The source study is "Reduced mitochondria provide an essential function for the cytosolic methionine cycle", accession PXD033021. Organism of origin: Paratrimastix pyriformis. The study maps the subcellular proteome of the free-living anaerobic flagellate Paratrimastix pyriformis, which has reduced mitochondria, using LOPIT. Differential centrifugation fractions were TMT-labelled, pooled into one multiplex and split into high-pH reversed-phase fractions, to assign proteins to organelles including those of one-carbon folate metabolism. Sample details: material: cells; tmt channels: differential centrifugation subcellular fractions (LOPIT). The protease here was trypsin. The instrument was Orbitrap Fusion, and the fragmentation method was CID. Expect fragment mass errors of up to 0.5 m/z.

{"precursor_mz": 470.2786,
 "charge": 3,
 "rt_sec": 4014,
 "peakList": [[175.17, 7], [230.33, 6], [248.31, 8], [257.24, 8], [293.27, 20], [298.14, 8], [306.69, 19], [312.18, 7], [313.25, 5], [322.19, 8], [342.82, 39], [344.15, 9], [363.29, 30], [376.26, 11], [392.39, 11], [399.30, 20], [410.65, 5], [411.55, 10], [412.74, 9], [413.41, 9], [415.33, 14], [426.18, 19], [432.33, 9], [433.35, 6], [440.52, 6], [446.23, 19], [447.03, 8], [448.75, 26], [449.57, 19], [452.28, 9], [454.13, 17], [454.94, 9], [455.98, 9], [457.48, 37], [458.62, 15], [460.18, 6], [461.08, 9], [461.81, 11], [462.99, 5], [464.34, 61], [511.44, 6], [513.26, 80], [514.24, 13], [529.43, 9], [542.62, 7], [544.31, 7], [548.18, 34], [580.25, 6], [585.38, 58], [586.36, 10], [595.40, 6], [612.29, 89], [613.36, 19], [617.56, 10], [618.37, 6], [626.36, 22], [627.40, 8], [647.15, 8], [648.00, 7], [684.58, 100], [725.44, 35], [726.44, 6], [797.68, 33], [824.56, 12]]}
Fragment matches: y1 +R (175.17); y2 +H (312.18); y3 +N (426.18); y4 +S (513.26); y4²⁺ (257.24); y5 +V (612.29); y5²⁺ (306.69); y6 +L (725.44); y6²⁺ (363.29); y7 +V (824.56); b1 +[TMT6plex]-N (344.15); b2 +L (457.48); b3 +Q (585.38); b4 +V (684.58); b5 +L (797.68); b5²⁺ (399.30); b6²⁺ +V (448.75); precursor-H2O³⁺ (464.34); b2 13C (458.62); y4 13C (514.24); b3 13C (586.36); y5 13C (613.36); y6 13C (726.44)
Hits:
1. [TMT6plex]-NLQVLVSNHR: very high
Formula: C58[13C]4H106N19[15N]O17; Calculated mass: 1407.8149 Da; Precursor error: -0.7 ppm; Explained intensity: 62%; Bond coverage: 9 of 9; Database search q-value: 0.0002; Protein match: Ancient ubiquitous protein 1 (PAPYR_10514, A0ABQ8U8M9); Taxon: Paratrimastix pyriformis; Precursor neutral mass: 1407.814 Da